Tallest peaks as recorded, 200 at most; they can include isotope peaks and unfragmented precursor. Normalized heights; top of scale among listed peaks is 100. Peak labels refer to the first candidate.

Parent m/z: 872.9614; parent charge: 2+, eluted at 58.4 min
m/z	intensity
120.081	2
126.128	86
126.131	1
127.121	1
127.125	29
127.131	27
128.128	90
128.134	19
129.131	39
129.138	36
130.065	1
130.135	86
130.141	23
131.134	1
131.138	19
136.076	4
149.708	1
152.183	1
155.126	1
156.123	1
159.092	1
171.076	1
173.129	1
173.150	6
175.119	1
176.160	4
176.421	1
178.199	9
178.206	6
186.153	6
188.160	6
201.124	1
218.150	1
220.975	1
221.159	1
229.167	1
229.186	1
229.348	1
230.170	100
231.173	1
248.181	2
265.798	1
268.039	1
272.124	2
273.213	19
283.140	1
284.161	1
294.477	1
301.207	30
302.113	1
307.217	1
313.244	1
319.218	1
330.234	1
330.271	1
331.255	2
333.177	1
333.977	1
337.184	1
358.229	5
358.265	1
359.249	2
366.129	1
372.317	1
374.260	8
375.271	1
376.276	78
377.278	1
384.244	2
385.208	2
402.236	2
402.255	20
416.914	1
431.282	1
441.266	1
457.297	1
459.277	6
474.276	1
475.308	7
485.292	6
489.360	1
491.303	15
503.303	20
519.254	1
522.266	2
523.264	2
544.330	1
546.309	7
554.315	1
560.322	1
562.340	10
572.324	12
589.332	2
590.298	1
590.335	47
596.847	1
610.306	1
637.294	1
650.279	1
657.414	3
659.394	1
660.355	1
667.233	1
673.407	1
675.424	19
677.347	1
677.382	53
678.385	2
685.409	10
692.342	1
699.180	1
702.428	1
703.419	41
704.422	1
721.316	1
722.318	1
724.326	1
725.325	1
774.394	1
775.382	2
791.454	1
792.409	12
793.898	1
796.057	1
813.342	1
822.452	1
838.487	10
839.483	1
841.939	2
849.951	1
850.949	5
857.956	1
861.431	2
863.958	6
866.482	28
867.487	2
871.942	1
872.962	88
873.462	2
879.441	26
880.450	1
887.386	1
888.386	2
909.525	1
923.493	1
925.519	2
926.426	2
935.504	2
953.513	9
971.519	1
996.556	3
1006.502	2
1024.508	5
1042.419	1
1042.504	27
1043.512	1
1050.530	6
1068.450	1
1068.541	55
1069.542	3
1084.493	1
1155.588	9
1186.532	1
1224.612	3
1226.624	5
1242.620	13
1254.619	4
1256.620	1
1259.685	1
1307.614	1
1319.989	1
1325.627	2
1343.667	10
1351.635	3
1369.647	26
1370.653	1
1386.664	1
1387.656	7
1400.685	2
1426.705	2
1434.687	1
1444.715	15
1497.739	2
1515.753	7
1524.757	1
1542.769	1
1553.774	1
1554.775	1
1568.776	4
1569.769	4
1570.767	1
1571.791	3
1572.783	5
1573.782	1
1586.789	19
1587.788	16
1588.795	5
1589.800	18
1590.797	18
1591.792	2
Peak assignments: 230.170: cleaved tag | 128.128: reporter | 872.962: p++ | 126.128: reporter | 130.135: reporter | 376.276: y1 | 1068.541: b8 | 677.382: y3 | 590.335: b4 | 703.419: b5 | 129.131: reporter | 129.138: reporter | 301.207: b1 | 127.125: reporter | 866.482: b6 | 1042.504: y6 | 127.131: reporter | 1369.647: b10 | 879.441: y5 | 130.141: reporter | 402.255: b2 | 503.303: b3 | 273.213: a1 | 128.134: reporter | 131.138: reporter | 675.424: a5 | 491.303: y2 | 1444.715: y10 | 1242.620: y8 | 792.409: y4 | 572.324: b4-H2O | 1343.667: y9 | 838.487: a6 | 685.409: b5-H2O | 562.340: a4 | 953.513: b7 | 1155.588: y7 | 374.260: a2 | 475.308: a3 | 863.958: p-H2O++ | 1050.530: b8-H2O | 485.292: b3-H2O | 1226.624: a9 | 1254.619: b9 | 136.076: Y immonium | 1351.635: b10-H2O | 1069.542: b8 13C | 1224.612: y8-H2O | 873.462: p++ 13C | 359.249: y1-NH3 | 1426.705: y10-H2O | 925.519: a7 | 861.431: y5-H2O | 775.382: y4-NH3 | 678.385: y3 13C | 935.504: b7-H2O | 384.244: b2-H2O | 867.487: b6 13C | 302.113: int. DW | 377.278: y1 13C | 474.276: y2-NH3 | 159.092: W immonium | 1043.512: y6 13C | 704.422: b5 13C | 1370.653: b10 13C | 201.124: int. SL | 231.173: cleaved tag 13C | 774.394: y4-H2O | 660.355: y3-NH3 | 880.450: y5 13C | 126.131: reporter | 358.265: y1-H2O | 131.134: reporter | 366.129: int. YSD | 127.121: reporter | 173.129: int. SL-CO
Candidate: [TMT6plex]-ATTSLYSDWDK[TMT6plex] 0.99
Chemical formula: C73[13C]8H123N15[15N]2O25
Precursor mass error: -0.2 ppm
Explained intensity: 82%
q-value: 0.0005
Cleavage: one end was not made by the enzyme
Order taken from the database: none

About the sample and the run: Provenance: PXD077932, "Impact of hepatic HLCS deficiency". The sample was taken from Mus musculus. Proteolysis was carried out with trypsin. The instrument in this experiment was Orbitrap Fusion Lumos; ions were fragmented by HCD.